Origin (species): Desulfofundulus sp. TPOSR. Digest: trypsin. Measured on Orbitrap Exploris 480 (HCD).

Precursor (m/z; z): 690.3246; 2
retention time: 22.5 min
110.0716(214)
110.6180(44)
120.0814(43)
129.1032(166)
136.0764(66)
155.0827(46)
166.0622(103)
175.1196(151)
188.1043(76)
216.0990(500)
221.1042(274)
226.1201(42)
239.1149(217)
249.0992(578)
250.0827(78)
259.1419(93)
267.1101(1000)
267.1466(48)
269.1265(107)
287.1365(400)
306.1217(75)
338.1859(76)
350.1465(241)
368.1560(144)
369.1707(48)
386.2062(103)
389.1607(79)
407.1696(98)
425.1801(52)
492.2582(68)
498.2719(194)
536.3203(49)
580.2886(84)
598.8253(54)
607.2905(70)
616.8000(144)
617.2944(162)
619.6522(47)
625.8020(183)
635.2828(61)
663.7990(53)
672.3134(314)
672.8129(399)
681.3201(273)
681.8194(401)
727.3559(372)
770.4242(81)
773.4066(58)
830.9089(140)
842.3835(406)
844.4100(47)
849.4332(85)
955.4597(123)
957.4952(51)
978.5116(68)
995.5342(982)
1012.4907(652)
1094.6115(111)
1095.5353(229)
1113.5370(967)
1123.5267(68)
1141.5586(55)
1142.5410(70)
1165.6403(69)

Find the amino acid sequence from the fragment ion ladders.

Neutral mass 1378.635 Da (precursor m/z 690.3246, 2+).

y series, read from the C-terminus, starting from water plus a proton (19.018):
y1 175.1196: +156.1018 = R
y2 338.1859: +163.0663 = Y
y4 580.2886: +242.1027 = a gap that fits N + Q (order open)
y5 727.3559: +147.0673 = F
y6 842.3835: +115.0276 = D
y7 955.4597: +113.0762 = L/I
y8 1012.4907: +57.0310 = G
y9 1113.5370: +101.0463 = T
Delta mass, final y ion to intact peptide (MH+): 266.10 = a gap that fits E + H (order open)

b ladder, starting at 1.007 for a proton, read from the N-terminus:
b2 267.1101: +266.1028 = a gap that fits E + H (order open)
b3 368.1560: +101.0459 = T
b4 425.1801: +57.0241 = G

Reading, N- to C-terminus: [266.1028]TGLDF[242.1027]YR (unresolved stretches are given as masses). Mass does not tell L from I, so L stands for either.

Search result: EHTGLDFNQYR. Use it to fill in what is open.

Gap 266.1028 -> EH (266.102)
Gap 242.1027 -> NQ (242.102)
Whole peptide: calculated 1378.627 Da, measured 1378.635.

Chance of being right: 99%
Explained peaks: 110.0716 imm H | 120.0814 imm F | 136.0764 imm Y | 175.1196 y1 | 239.1149 a2 | 249.0992 b2-H2O | 267.1101 b2 | 338.1859 y2 | 350.1465 b3-H2O | 368.1560 b3 | 407.1696 b4-H2O | 425.1801 b4 | 580.2886 y4 | 616.8000 y10-H2O^2 | 617.2944 y10-NH3^2 | 625.8020 y10^2 | 635.2828 b6-H2O | 681.3201 precursor-H2O^2 | 681.8194 precursor-H2O^2 13C | 727.3559 y5 | 842.3835 y6 | 955.4597 y7 | 1012.4907 y8 | 1095.5353 y9-H2O | 1113.5370 y9